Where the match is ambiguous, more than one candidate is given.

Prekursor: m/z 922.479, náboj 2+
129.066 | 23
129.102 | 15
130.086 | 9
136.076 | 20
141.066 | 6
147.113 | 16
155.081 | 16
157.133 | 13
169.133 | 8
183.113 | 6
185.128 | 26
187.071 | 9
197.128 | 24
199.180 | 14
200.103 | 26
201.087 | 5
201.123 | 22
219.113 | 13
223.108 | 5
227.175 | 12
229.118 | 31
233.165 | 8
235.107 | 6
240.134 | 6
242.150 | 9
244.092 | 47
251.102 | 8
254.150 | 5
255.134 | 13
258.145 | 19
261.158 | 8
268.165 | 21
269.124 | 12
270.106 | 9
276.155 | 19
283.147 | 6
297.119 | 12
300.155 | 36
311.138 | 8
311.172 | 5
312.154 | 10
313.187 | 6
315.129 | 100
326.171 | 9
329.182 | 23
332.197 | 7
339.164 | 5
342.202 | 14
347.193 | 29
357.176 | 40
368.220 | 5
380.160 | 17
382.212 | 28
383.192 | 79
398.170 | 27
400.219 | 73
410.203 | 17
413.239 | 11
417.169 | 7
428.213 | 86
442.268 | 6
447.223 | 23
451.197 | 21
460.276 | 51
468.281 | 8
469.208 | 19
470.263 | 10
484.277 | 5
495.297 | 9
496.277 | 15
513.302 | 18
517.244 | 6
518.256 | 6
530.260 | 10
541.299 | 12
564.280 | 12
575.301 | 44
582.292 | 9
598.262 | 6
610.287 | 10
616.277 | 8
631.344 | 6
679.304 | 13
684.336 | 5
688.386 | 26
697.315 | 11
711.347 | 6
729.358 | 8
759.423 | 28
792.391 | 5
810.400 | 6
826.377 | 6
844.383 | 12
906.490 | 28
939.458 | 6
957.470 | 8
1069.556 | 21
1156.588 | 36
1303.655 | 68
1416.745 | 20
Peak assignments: 147.11 is y1 +K, 276.16 is y2 +E, 347.19 is y3 +A, 460.28 is y4 +L, 575.30 is y5 +D, 688.39 is y6 +L, 759.42 is y7 +A, 906.49 is y8 +F, 1069.56 is y9 +Y, 1303.66 is y11 +FS, 1416.75 is y12 +I, 129.07 is b2 +AG, 200.10 is b3 +A, 315.13 is b4 +D, 428.21 is b5 +L, 541.30 is b6 +I, 129.10 is y1-H2O, 130.09 is y1-NH3, 258.15 is y2-H2O, 329.18 is y3-H2O, 442.27 is y4-H2O, 297.12 is b4-H2O, 410.20 is b5-H2O, 400.22 is a5, 513.30 is a6, 157.13 is AL-CO internal, 185.13 is AL internal, 187.07 is AD internal, 199.18 is LI-CO internal, 201.09 is AE internal, 201.12 is DL-CO internal, 219.11 is FA internal, 223.11 is SY-CO internal, 227.18 is LI internal, 229.12 is DL internal, 233.17 is IF-CO internal, 235.11 is FS internal, 244.09 is GAD internal, 251.10 is SY internal, 261.16 is IF internal, 300.16 is ADL internal, 311.14 is YF internal, 332.20 is FAL internal, 342.20 is DLI internal, 357.18 is GADL internal, 380.16 is FSY-H2O internal, 398.17 is FSY internal, 413.24 is ADLI internal, 447.22 is FALD internal, 469.21 is SYFA internal, 136.08 is immonium Y
Suggested sequence: AGADLIFSYFALDLAEK (confident, 99%)
Mods: none; Matched intensity: 69%; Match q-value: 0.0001; From protein: Delta-aminolevulinic acid dehydratase (hemB, P0ACB2); Residues: 304-320; Measured neutral mass: 1842.943 Da; Stretches of unproven order: A1-G2, F7-S8

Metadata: The biological material was derived from Escherichia coli. Protease for the digest: trypsin. Note that the data were acquired on Q Exactive with HCD fragmentation.